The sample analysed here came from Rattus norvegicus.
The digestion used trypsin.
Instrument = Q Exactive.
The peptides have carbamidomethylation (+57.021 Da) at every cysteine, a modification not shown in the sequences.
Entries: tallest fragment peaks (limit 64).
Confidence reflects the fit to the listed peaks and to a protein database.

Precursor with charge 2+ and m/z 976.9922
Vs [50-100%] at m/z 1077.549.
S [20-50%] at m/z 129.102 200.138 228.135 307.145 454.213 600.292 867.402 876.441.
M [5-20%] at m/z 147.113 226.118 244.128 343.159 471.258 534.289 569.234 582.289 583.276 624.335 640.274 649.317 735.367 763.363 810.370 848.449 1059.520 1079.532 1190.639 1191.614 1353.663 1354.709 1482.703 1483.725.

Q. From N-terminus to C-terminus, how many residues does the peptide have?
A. The peptide has 17 residues.

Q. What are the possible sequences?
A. NLDKEYLPIGGLADFCK - very strong

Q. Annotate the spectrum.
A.
1077.549  y10
867.402  y8
228.135  b2
600.292  b5
200.138  a2
307.145  y2
454.213  y3
876.441  b7
129.102  y1-H2O
763.363  b6
244.128  internal-DK
1190.639  y11
640.274  y5
569.234  y4
582.289  b5-H2O
1353.663  y12
343.159  b3
583.276  b5-NH3
534.289  internal-KEYL
810.370  y7
1482.703  y13
848.449  a7
735.367  a6
1059.520  y10-H2O
147.113  y1
471.258  b4

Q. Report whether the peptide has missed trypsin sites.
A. It contains 1, located after K4.

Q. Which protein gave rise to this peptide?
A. Aspartate aminotransferase, mitochondrial (Got2, P00507), residues 91 to 107; number of other genes with the same peptide: 1.

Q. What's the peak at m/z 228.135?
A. Ion: b2. m/z: 228.135. Corresponds to the first 2 residues (NL), charge 1+.